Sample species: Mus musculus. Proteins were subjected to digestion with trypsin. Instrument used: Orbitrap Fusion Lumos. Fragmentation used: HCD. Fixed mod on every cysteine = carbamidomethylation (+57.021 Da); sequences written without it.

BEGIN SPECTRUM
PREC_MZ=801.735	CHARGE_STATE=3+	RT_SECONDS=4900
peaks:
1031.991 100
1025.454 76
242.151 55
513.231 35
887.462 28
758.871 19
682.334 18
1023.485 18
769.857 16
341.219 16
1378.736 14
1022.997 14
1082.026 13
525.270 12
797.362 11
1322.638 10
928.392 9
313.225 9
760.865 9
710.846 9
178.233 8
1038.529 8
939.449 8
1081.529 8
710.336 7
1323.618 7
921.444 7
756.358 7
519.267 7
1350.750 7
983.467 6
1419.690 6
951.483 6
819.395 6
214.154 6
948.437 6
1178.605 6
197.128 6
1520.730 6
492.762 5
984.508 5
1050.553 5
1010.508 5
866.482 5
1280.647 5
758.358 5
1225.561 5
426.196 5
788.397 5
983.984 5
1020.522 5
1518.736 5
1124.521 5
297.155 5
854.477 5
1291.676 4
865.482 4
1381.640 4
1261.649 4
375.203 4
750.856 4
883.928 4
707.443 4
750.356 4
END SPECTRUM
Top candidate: GAIVPAQEVPPPTVPMDYSWAR with a sodium ion in place of a proton (+21.982 Da); the site is not settled
Estimated probability: 90%
Competing matches: n/a
Protein: ATP-citrate synthase (Acly, Q91V92); Location: 798-819; Taxon: Mus musculus; Measured neutral mass: 2402.183 Da
Fragment annotation: 197.128 -> internal-VP, 214.154 -> a3, 242.151 -> b3, 297.155 -> internal-PAQ, 313.225 -> a4, 341.219 -> b4, 513.231 -> y8++, 519.267 -> y4, 682.334 -> y5, 710.336 -> y12++, 750.356 -> y13-NH3++, 750.856 -> y13-NH3++ 13C, 758.871 -> y13++, 788.397 -> b8, 797.362 -> y6, 883.928 -> y15++, 887.462 -> b9, 928.392 -> y7, 983.467 -> y17++, 984.508 -> b10, 1022.997 -> y18-H2O++, 1023.485 -> y18-NH3++, 1025.454 -> y8, 1031.991 -> y18++, 1081.529 -> y19++, 1082.026 -> y19++ 13C, 1124.521 -> y9, 1178.605 -> b12, 1225.561 -> y10, 1261.649 -> b13-H2O, 1322.638 -> y11, 1350.750 -> a14, 1378.736 -> b14, 1419.690 -> y12